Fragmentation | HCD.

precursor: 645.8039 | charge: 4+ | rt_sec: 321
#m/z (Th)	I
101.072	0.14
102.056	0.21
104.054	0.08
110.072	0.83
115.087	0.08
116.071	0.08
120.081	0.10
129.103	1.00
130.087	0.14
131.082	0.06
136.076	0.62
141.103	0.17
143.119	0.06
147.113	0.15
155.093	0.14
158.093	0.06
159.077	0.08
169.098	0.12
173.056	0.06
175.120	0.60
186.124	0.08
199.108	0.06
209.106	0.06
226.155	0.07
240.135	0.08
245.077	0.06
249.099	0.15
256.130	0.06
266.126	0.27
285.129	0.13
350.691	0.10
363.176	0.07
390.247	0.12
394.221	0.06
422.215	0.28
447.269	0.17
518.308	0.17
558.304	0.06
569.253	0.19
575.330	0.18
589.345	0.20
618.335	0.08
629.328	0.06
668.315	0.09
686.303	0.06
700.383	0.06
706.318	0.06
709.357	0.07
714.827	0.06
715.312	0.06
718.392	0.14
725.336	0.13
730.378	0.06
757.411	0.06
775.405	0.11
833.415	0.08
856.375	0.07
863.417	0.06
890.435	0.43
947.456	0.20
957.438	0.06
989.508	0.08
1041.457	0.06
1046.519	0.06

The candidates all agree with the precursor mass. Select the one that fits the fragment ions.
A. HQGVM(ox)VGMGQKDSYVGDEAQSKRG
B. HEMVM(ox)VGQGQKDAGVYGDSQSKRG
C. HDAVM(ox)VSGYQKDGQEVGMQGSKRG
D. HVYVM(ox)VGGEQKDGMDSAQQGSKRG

A, namely HQGVM(ox)VGMGQKDSYVGDEAQSKRG. Matching b and y ions: 17 for A, 2 for B, 1 for C and 2 for D.

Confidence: 99%
Identified fragments:
* 447.269 = y4
* 575.330 = y5
* 775.405 = y7
* 890.435 = y8
* 947.456 = y9
* 1046.519 = y10
* 706.318 = y13++
* 266.126 = b2
* 422.215 = b4
* 569.253 = b5
* 285.129 = b5++
* 668.315 = b6
* 725.336 = b7
* 363.176 = b7++
* 856.375 = b8
* 1041.457 = b10
* 686.303 = b13++
* 558.304 = y5-NH3
* 629.328 = y6-NH3
* 249.099 = b2-NH3
* 394.221 = a4
* 173.056 = int GD
* 245.077 = int DE
* 101.072 = immonium Q
* 102.056 = immonium E
* 104.054 = immonium M
* 110.072 = immonium H
* 136.076 = immonium Y